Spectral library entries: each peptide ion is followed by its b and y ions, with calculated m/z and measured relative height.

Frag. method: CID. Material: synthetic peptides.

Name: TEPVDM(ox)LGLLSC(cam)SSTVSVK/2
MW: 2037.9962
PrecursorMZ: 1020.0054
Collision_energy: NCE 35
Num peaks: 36
328.150 1 b_3
333.213 10 y_3
427.219 1 b_4
432.282 2 y_4
533.329 4 y_5
534.274 1 y_10++
542.246 3 b_5
590.816 1 y_11++
619.326 1 y_12++
620.361 6 y_6
689.281 4 b_6
707.393 9 y_7
749.386 1 y_14++
802.365 12 b_7
856.434 3 y_16++
859.387 5 b_8
867.424 23 y_8
954.456 100 y_9
972.471 18 b_9
1067.540 69 y_10
1085.555 23 b_10
1172.587 7 b_11
1180.624 14 y_11
1237.646 48 y_12
1332.617 3 b_12
1350.730 14 y_13
1419.649 2 b_13
1497.765 12 y_14
1506.682 1 b_14
1607.729 1 b_15
1612.792 11 y_15
1706.798 10 b_16
1711.860 1 y_16
1793.830 1 b_17
1808.913 2 y_17
1892.898 2 b_18

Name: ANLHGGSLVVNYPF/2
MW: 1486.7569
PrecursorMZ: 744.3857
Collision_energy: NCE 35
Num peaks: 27
263.139 50 y_2
299.171 1 b_3
425.233 1 b_9++
426.202 18 y_3
436.230 1 b_4
493.252 1 b_5
531.788 4 b_11++
540.245 6 y_4
550.273 2 b_6
595.304 6 y_11++
613.320 19 b_12++
637.305 2 b_7
639.314 16 y_5
651.846 2 y_12++
661.846 19 b_13++
750.389 4 b_8
849.458 38 b_9
851.466 2 y_7
938.498 1 y_8
948.526 37 b_10
995.520 1 y_9
1052.541 1 y_10
1062.569 26 b_11
1189.600 1 y_11
1225.632 100 b_12
1302.684 1 y_12
1322.685 1 b_13

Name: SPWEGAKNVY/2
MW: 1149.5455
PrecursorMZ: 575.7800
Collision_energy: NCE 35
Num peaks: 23
182.081 24 y_1
185.092 4 b_2
281.150 7 y_2
326.177 1 y_6++
371.171 23 b_3
378.687 1 b_7++
395.193 3 y_3
435.709 10 b_8++
483.738 52 y_8++
485.243 100 b_9++
500.214 39 b_4
523.287 16 y_4
532.264 23 y_9++
557.235 11 b_5
594.325 7 y_5
628.273 28 b_6
651.346 67 y_6
756.367 26 b_7
780.389 26 y_7
870.410 26 b_8
966.468 22 y_8
969.479 88 b_9
1063.521 1 y_9

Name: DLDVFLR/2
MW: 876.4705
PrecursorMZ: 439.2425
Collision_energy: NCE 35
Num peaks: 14
175.119 15 y_1
229.118 38 b_2
267.674 1 y_4++
288.203 8 y_2
325.187 1 y_5++
344.145 41 b_3
381.729 2 y_6++
435.271 5 y_3
443.214 2 b_4
534.340 28 y_4
590.282 4 b_5
649.367 100 y_5
703.366 5 b_6
762.451 1 y_6

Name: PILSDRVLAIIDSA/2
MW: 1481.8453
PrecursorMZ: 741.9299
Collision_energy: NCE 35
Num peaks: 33
211.144 1 b_2
292.114 3 y_3
324.228 1 b_3
391.232 1 b_7++
405.198 14 y_4
411.260 2 b_4
447.774 2 b_8++
479.290 1 y_9++
483.293 19 b_9++
518.282 8 y_5
526.287 8 b_5
539.835 35 b_10++
580.320 1 y_11++
589.319 11 y_6
596.377 25 b_11++
636.862 1 y_12++
653.890 29 b_12++
682.388 3 b_6
693.404 1 y_13++
697.406 44 b_13++
702.403 5 y_7
781.457 8 b_7
801.472 1 y_8
894.541 33 b_8
957.573 2 y_9
965.578 33 b_9
1072.600 1 y_10
1078.662 100 b_10
1159.632 3 y_11
1191.746 18 b_11
1272.716 4 y_12
1306.773 2 b_12
1385.800 1 y_13

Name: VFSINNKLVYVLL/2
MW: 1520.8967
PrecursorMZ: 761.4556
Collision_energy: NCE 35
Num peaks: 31
245.186 4 y_2
247.144 1 b_2
334.176 1 b_3
344.254 1 y_3
402.224 1 b_7++
447.260 1 b_4
458.766 1 b_8++
507.318 5 y_4
508.300 2 b_9++
538.329 1 y_9++
561.303 1 b_5
589.832 34 b_10++
606.386 1 y_5
638.387 3 y_11++
639.366 100 b_11++
675.346 2 b_6
695.908 75 b_12++
711.921 1 y_12++
719.470 1 y_6
803.441 2 b_7
847.565 1 y_7
916.525 4 b_8
961.608 1 y_8
1015.594 17 b_9
1075.651 1 y_9
1178.657 13 b_10
1188.735 1 y_10
1275.767 1 y_11
1277.725 16 b_11
1390.809 1 b_12
1422.836 1 y_12

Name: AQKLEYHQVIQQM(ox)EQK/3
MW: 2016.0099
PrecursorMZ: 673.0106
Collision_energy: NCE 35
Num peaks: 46
200.103 3 b_2
221.145 1 b_4++
275.171 4 y_2
276.128 1 y_4++
328.198 2 b_3
340.158 1 y_5++
367.198 1 b_6++
404.187 3 y_6++
404.214 3 y_3
435.727 6 b_7++
441.282 7 b_4
460.729 3 y_7++
499.756 23 b_8++
510.263 1 y_8++
549.291 25 b_9++
551.249 8 y_4
570.325 15 b_5
574.292 6 y_9++
605.833 20 b_10++
642.822 16 y_10++
679.308 6 y_5
724.354 20 y_11++
733.388 7 b_6
733.891 7 b_12++
788.875 10 y_12++
807.367 31 y_6
807.409 31 b_13++
845.417 75 y_13++
870.447 19 b_7
871.930 17 b_14++
909.464 100 y_14++
920.451 34 y_7
935.959 16 b_15++
973.494 1 y_15++
998.505 1 b_8
1019.519 18 y_8
1097.574 3 b_9
1147.578 8 y_9
1210.658 2 b_10
1284.636 1 y_10
1338.716 1 b_11
1447.700 1 y_11
1466.775 1 b_12
1576.742 1 y_12
1613.810 1 b_13
1689.827 1 y_13

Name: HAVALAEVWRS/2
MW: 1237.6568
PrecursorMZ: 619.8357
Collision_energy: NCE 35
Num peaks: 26
209.103 36 b_2
262.151 6 y_2
282.169 1 b_6++
308.172 17 b_3
346.690 1 b_7++
374.193 1 y_6++
379.209 15 b_4
396.224 1 b_8++
448.230 11 y_3
466.253 1 y_8++
489.264 1 b_9++
492.293 21 b_5
547.299 17 y_4
551.306 1 y_10++
563.330 17 b_6
567.314 46 b_10++
676.341 21 y_5
692.373 11 b_7
747.378 48 y_6
791.441 11 b_8
860.462 35 y_7
931.500 81 y_8
977.520 4 b_9
1030.568 100 y_9
1101.605 25 y_10
1133.621 1 b_10

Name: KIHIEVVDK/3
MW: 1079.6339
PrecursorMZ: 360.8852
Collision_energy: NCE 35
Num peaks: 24
121.597 1 b_2++
147.113 44 y_1
181.108 4 y_3++
190.126 1 b_3++
230.642 7 y_4++
242.186 2 b_2
246.668 9 b_4++
262.140 21 y_2
295.163 2 y_5++
311.190 32 b_5++
361.208 5 y_3
379.245 31 b_3
410.258 12 b_7++
420.235 8 y_7++
460.277 91 y_4
467.771 100 b_8++
476.777 65 y_8++
492.329 5 b_4
589.319 31 y_5
621.372 4 b_5
702.403 5 y_6
720.440 3 b_6
819.509 1 b_7
839.462 1 y_7

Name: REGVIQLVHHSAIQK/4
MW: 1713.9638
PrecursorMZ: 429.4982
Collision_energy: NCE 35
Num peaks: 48
138.089 1 y_2++
147.113 2 y_1
172.090 1 b_3++
221.624 1 b_4++
228.466 1 y_6+++
230.150 1 y_4++
273.666 1 y_5++
274.152 1 y_7+++
275.171 1 y_2
278.166 6 b_5++
286.151 1 b_2
307.175 1 y_8+++
342.195 11 y_6++
343.172 9 b_3
344.870 4 y_9+++
387.556 11 y_10+++
388.255 8 y_3
390.556 3 b_10+++
398.737 7 b_7++
410.725 21 y_7++
419.567 7 b_11+++
425.251 1 y_11+++
442.241 75 b_4
443.246 24 b_12+++
458.273 1 y_12+++
459.293 11 y_4
460.259 41 y_8++
477.281 1 y_13+++
480.941 2 b_13+++
516.801 100 y_9++
520.295 1 y_14+++
523.627 7 b_14+++
546.325 4 y_5
555.325 25 b_5
580.830 77 y_10++
585.331 4 b_10++
637.372 6 y_11++
664.365 1 b_12++
683.383 16 y_6
686.907 1 y_12++
715.417 1 y_13++
720.907 3 b_13++
784.936 1 b_14++
796.468 1 b_7
820.442 1 y_7
895.536 1 b_8
919.511 1 y_8
1032.595 1 y_9

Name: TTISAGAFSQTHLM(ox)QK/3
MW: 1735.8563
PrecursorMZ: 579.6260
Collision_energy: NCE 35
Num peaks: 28
203.103 6 b_2
268.149 1 y_4++
275.171 1 y_2
316.187 1 b_3
387.202 1 y_6++
403.219 2 b_4
422.207 1 y_3
451.232 1 y_7++
474.256 3 b_5
494.748 2 y_8++
531.277 1 b_6
535.291 1 y_4
568.282 10 y_9++
602.314 1 b_7
603.800 4 y_10++
632.311 34 y_11++
658.336 1 b_13++
667.830 17 y_12++
672.350 1 y_5
711.346 62 y_13++
731.853 1 b_14++
749.383 1 b_8
767.888 100 y_14++
773.397 1 y_6
818.412 2 y_15++
836.415 1 b_9
901.456 1 y_7
988.488 1 y_8

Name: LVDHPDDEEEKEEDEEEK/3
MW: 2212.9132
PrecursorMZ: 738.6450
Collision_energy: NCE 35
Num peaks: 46
213.160 1 b_2
276.155 9 y_2
325.137 1 y_5++
328.187 3 b_3
339.166 1 b_6++
396.680 1 b_7++
405.198 3 y_3
454.180 5 y_7++
461.201 1 b_8++
465.246 17 b_4
518.227 13 y_8++
534.241 28 y_4
562.298 1 b_5
582.749 18 y_9++
590.244 1 b_10++
647.270 4 y_10++
649.268 19 y_5
654.291 9 b_11++
677.325 12 b_6
711.791 17 y_11++
718.812 12 b_12++
769.305 12 y_12++
778.310 16 y_6
783.334 6 b_13++
792.352 22 b_7
826.818 6 y_13++
840.847 46 b_14++
875.345 100 y_14++
905.369 9 b_15++
907.353 24 y_7
921.395 9 b_8
943.874 26 y_15++
969.890 23 b_16++
1001.388 57 y_16++
1034.411 10 b_17++
1035.448 11 y_8
1050.438 20 b_9
1164.490 2 y_9
1179.480 18 b_10
1293.533 3 y_10
1307.575 2 b_11
1422.575 1 y_11
1537.602 1 y_12
1565.660 1 b_13
1652.629 1 y_13
1749.682 1 y_14

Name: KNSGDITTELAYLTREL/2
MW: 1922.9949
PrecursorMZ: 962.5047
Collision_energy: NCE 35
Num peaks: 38
330.177 2 b_3
387.199 3 b_4
409.206 4 b_8++
417.246 12 y_3
502.226 34 b_5
518.293 39 y_4
530.269 5 b_10++
554.306 4 y_9++
615.310 17 b_6
631.377 62 y_5
647.320 5 b_12++
655.354 2 y_11++
716.357 15 b_7
754.386 2 b_14++
769.409 4 y_13++
794.441 86 y_6
817.405 14 b_8
832.436 52 b_15++
841.436 7 y_15++
865.478 79 y_7
896.957 84 b_16++
898.457 24 y_16++
946.448 24 b_9
978.562 61 y_8
1059.532 22 b_10
1107.604 38 y_9
1130.569 32 b_11
1208.652 61 y_10
1293.632 30 b_12
1309.700 100 y_11
1406.716 23 b_13
1422.784 86 y_12
1507.764 7 b_14
1537.811 8 y_13
1594.832 13 y_14
1663.865 7 b_15
1681.864 33 y_15
1795.907 19 y_16

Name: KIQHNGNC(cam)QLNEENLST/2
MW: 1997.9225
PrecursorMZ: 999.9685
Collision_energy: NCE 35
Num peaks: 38
320.182 1 y_3
370.245 1 b_3
434.225 1 y_4
476.725 1 b_8++
507.304 6 b_4
540.754 1 b_9++
563.267 2 y_5
597.296 1 b_10++
621.347 5 b_5
654.317 4 b_11++
678.368 3 b_6
692.310 1 y_6
718.839 5 b_12++
783.360 20 b_13++
792.411 6 b_7
806.353 6 y_7
815.350 3 y_14++
840.381 37 b_14++
879.379 20 y_15++
896.923 100 b_15++
919.437 4 y_8
935.921 14 y_16++
940.439 90 b_16++
952.442 10 b_8
1047.495 2 y_9
1080.500 14 b_9
1193.584 30 b_10
1207.526 4 y_10
1307.627 15 b_11
1321.569 1 y_11
1378.590 3 y_12
1436.670 12 b_12
1492.633 3 y_13
1565.713 9 b_13
1629.692 6 y_14
1679.755 1 b_14
1757.751 1 y_15
1792.839 1 b_15